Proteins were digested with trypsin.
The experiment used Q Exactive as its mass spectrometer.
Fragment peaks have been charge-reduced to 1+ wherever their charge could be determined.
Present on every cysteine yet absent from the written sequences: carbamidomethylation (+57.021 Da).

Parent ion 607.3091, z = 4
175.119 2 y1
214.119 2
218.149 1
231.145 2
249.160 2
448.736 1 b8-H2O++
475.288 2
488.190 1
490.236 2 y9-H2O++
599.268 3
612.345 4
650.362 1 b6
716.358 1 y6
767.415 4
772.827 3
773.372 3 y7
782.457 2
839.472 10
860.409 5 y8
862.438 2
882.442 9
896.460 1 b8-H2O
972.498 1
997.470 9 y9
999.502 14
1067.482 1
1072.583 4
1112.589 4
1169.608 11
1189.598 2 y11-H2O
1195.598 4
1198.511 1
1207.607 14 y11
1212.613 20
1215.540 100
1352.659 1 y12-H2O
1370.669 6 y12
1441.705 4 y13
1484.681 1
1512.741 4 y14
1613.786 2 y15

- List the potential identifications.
  LIHQGTYTAAYPLHSGPEEVSR, high

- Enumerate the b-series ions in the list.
  b6.